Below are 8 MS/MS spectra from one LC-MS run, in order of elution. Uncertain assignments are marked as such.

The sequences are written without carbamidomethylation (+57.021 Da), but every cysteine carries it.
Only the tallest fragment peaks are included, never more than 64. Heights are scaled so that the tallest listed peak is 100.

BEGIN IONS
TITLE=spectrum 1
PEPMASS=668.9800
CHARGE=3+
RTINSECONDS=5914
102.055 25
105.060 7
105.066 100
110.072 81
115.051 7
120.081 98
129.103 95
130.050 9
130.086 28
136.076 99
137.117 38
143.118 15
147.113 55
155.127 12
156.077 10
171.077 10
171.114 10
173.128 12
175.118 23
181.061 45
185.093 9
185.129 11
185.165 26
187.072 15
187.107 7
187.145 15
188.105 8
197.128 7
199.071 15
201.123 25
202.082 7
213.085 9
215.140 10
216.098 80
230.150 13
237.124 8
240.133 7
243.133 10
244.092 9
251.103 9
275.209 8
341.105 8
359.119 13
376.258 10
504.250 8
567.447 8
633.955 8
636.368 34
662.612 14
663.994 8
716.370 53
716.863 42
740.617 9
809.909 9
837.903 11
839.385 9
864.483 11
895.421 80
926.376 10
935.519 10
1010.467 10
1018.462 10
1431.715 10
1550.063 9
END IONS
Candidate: SQN[+0.9840]GGEPDFHAVEPYTKK
Certainty: near certain
Alternatives: none close
PTMs: deamidation on N3; Elemental formula: C88H129N23O31; Mass error: -2.1 ppm; Cleavages seen: 9 of 17
Explained peaks: 102.055: E immonium | 110.072: H immonium | 115.051: internal-GG | 120.081: F immonium | 129.103: y1-H2O | 130.086: y1-NH3 | 136.076: Y immonium | 143.118: internal-AV-CO | 147.113: y1 | 171.114: internal-AV | 185.093: internal-PD-CO | 187.072: internal-GE | 188.105: a2 | 199.071: b2-NH3 | 213.085: internal-PD | 216.098: b2 | 230.150: internal-TK | 244.092: internal-QN[+0.9840] | 275.209: y2 | 359.119: internal-N[+0.9840]GGE | 376.258: y3 | 636.368: y5 | 716.370: y12++ | 837.903: y15++ | 864.483: y7 | 895.421: y16++ | 935.519: y8 | 1431.715: y12

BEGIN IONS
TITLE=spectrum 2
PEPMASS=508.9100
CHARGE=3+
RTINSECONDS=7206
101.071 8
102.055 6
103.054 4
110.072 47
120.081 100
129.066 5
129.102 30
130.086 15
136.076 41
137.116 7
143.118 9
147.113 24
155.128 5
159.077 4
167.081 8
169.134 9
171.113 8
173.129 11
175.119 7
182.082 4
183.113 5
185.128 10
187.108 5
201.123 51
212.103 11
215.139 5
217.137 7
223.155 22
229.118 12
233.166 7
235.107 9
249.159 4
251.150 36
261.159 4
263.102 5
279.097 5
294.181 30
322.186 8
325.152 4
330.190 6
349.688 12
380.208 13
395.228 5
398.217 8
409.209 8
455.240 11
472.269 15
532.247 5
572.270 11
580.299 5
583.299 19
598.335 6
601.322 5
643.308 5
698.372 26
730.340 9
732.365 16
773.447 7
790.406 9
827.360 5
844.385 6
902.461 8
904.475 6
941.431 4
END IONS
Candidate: HLFGQPNSAYDFK picked at isotope +1
Certainty: likely
Alternatives: HLFGQPN[+0.9840]SAYDFK - long shot; HLFGQ[+0.9840]PNSAYDFK - long shot
Explained peaks for the leading candidate: 101.071: Q immonium | 110.072: H immonium | 120.081: F immonium | 129.102: y1-H2O | 130.086: y1-NH3 | 136.076: Y immonium | 147.113: y1 | 159.077: internal-SA | 212.103: internal-PN | 223.155: a2 | 233.166: internal-LF-CO | 235.107: internal-AY | 251.150: b2 | 261.159: internal-LF | 263.102: internal-DF | 279.097: internal-YD | 294.181: y2 | 380.208: b3-H2O | 398.217: b3 | 409.209: y3 | 455.240: b4 | 572.270: y4 | 583.299: b5 | 643.308: y5 | 730.340: y6 | 827.360: y7-NH3 | 844.385: y7 | 941.431: y8

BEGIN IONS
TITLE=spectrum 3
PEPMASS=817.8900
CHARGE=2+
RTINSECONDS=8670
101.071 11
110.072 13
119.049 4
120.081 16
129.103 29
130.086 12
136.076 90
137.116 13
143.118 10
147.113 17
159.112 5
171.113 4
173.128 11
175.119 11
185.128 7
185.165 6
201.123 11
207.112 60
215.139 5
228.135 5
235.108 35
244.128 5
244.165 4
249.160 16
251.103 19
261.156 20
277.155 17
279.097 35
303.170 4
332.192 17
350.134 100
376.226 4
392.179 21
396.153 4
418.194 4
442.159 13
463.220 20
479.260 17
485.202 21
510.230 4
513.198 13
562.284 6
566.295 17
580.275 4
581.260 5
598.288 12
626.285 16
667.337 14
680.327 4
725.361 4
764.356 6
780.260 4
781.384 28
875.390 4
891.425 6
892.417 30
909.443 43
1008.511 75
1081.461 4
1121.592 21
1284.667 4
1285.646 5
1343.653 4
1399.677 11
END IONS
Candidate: AYDYLVQNTSFANK picked at isotope +1
Certainty: very likely
Alternatives: none close
PTMs: none; Elemental formula: C74H108N18O24; Cleavages seen: 12 of 13
Explained peaks: 101.071: Q immonium | 120.081: F immonium | 129.103: y1-H2O | 130.086: y1-NH3 | 136.076: Y immonium | 147.113: y1 | 207.112: a2 | 228.135: internal-VQ | 235.108: b2 | 244.128: y2-NH3 | 249.160: internal-YL-CO | 251.103: internal-YD-CO | 261.156: y2 | 277.155: internal-YL | 279.097: internal-YD | 332.192: y3 | 350.134: b3 | 376.226: internal-YLV | 392.179: internal-DYL | 442.159: internal-YDY | 479.260: y4 | 485.202: a4 | 513.198: b4 | 566.295: y5 | 598.288: a5 | 626.285: b5 | 667.337: y6 | 725.361: b6 | 764.356: y7-NH3 | 781.384: y7 | 891.425: y8-H2O | 892.417: y8-NH3 | 909.443: y8 | 1008.511: y9 | 1121.592: y10 | 1284.667: y11 | 1399.677: y12

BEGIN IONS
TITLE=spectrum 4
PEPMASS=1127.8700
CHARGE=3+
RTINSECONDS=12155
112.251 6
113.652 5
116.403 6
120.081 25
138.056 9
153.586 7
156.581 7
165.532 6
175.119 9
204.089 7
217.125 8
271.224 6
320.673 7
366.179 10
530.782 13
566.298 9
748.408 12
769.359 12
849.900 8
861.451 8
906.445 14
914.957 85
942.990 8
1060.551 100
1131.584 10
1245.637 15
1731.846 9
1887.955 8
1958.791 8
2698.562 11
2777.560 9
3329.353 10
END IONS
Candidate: LESVSFNQTGPYNDPPGNAFNAPSQGLQFQR picked at isotope +1
Certainty: toss-up
Alternatives: none close
Explained peaks: 120.081: F immonium | 175.119: y1 | 366.179: internal-PPGN | 530.782: y9++ | 566.298: y10++ | 748.408: y6 | 906.445: y17-NH3++ | 914.957: y17++ | 1060.551: y9 | 1131.584: y10 | 1245.637: y11 | 1731.846: y16

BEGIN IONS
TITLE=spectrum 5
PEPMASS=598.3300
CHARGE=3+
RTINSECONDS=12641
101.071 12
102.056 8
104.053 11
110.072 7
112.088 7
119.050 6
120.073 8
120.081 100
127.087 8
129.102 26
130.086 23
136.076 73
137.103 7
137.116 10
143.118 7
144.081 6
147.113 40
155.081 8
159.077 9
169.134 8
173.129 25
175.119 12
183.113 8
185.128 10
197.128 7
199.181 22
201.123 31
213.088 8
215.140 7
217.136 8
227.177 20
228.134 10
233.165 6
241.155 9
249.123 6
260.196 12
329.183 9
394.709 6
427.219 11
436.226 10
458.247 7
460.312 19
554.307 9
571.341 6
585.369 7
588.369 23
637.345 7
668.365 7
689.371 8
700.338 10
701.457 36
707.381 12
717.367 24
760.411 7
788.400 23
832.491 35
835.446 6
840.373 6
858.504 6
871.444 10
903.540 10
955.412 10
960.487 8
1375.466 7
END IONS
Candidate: QARPTYATAMLQSLLK picked at isotope +1
Certainty: very likely
Alternatives: none close
PTMs: none; Elemental formula: C79H134N22O23S; Cleavages seen: 10 of 15
Explained peaks: 101.071: a1 | 104.053: M immonium | 112.088: R-NH3 immonium | 129.102: y1-H2O | 130.086: y1-NH3 | 136.076: Y immonium | 147.113: y1 | 173.129: internal-SL-CO | 183.113: internal-SL-H2O | 199.181: internal-LL-CO | 201.123: internal-SL | 227.177: internal-LL | 260.196: y2 | 329.183: internal-LQS | 394.709: b7++ | 436.226: b4-NH3 | 460.312: y4 | 554.307: b5 | 571.341: y5-NH3 | 588.369: y5 | 689.371: a6 | 700.338: b6-NH3 | 701.457: y6 | 717.367: b6 | 760.411: a7 | 788.400: b7 | 832.491: y7 | 871.444: b8-H2O | 903.540: y8 | 960.487: b9

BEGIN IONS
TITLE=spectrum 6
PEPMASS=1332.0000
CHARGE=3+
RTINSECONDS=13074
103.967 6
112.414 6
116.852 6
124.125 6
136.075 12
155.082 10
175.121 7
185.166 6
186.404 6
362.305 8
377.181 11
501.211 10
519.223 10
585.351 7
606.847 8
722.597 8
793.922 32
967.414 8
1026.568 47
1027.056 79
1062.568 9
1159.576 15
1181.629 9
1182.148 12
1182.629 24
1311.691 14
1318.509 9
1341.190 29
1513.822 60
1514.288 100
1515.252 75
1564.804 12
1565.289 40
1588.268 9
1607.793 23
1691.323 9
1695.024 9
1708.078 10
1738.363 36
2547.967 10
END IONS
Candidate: GPYSNPYSTPYSGPYPAAAPPLSAPN[+0.9840]YPTISRPLICR
Certainty: very likely
Alternatives: none close
PTMs: deamidation on N26; Elemental formula: C183H269N45O54S; Mass error: +9.4 ppm; Cleavages seen: 9 of 36
Explained peaks: 136.075: Y immonium | 155.082: b2 | 175.121: y1 | 501.211: b5-H2O | 519.223: b5 | 606.847: y10++ | 967.414: b9 | 1027.056: y18++ | 1062.568: y19++ | 1182.148: y22++ | 1514.288: y28++ | 1564.804: y29++ | 1738.363: y32++

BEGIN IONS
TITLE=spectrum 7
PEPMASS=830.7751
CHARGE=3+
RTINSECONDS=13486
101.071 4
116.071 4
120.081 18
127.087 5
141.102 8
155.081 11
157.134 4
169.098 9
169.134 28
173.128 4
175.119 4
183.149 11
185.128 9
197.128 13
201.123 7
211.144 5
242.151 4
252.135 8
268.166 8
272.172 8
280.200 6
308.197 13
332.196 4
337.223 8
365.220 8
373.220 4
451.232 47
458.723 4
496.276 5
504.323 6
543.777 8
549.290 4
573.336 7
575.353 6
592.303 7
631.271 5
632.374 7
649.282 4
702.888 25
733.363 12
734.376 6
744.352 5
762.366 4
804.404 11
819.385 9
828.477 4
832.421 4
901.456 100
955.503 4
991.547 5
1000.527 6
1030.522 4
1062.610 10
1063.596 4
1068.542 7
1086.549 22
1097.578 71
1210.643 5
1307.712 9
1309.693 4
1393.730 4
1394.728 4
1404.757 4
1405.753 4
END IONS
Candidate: LAFSDDLGPLGPPLPVPACSLTPR
Certainty: near certain
Alternatives: none close
PTMs: only the fixed ones; Elemental formula: C113H180N28O33S; Mass error: +1.9 ppm; Cleavages seen: 16 of 23
Explained peaks: 120.081: F immonium | 127.087: internal-GP-CO | 141.102: internal-PA-CO | 155.081: internal-GP | 157.134: a2 | 169.098: internal-PA | 169.134: internal-PV-CO | 173.128: internal-SL-CO | 175.119: y1 | 183.149: internal-PL-CO | 185.128: b2 | 197.128: internal-PV | 201.123: internal-SL | 211.144: internal-PL | 252.135: internal-GPP | 268.166: internal-LGP | 272.172: y2 | 308.197: internal-PPL | 332.196: b3 | 365.220: internal-PLGP | 373.220: y3 | 451.232: y8++ | 549.290: y10++ | 573.336: y5 | 575.353: internal-PLGPPL | 631.271: b6-H2O | 649.282: b6 | 702.888: y13++ | 733.363: y6 | 734.376: a7 | 744.352: b7-H2O | 762.366: b7 | 804.404: y7 | 819.385: b8 | 901.456: y8 | 1000.527: y9 | 1068.542: b11-H2O | 1086.549: b11 | 1097.578: y10 | 1307.712: y12 | 1393.730: b14 | 1394.728: b14 13C | 1404.757: y13 | 1405.753: y13 13C

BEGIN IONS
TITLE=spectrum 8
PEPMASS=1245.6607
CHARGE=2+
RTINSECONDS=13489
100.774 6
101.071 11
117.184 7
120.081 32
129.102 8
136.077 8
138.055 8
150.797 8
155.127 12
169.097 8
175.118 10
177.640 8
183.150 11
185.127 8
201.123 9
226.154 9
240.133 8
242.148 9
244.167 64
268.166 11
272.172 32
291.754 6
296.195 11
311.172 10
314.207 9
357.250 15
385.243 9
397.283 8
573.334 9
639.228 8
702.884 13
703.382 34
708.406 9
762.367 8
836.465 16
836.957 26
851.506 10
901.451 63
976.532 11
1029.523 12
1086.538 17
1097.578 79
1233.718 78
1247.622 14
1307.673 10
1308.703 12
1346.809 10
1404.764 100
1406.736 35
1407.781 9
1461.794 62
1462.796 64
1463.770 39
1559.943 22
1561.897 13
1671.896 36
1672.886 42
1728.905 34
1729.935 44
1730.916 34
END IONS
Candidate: LAFSDDLGPLGPPLPVPACSLTPR
Certainty: very likely
Alternatives: none close
PTMs: only the fixed ones; Elemental formula: C113H180N28O33S; Mass error: +3.2 ppm; Cleavages seen: 10 of 23
Explained peaks: 120.081: F immonium | 175.118: y1 | 185.127: b2 | 268.166: internal-LGP | 272.172: y2 | 573.334: y5 | 702.884: y13++ | 762.367: b7 | 836.465: y16++ | 901.451: y8 | 1029.523: b10 | 1086.538: b11 | 1097.578: y10 | 1404.764: y13 | 1461.794: y14 | 1462.796: y14 13C

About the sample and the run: Organism: Homo sapiens. Experimental condition: material: formalin-fixed paraffin-embedded tumor tissue; clinical group: diffuse large B-cell lymphoma; mixed: patient tumor and super-SILAC cell line standard; extract: tryptic peptides, strong anion exchange fractionation. The peptides come from proteins digested with trypsin. How were the ions fragmented? By HCD.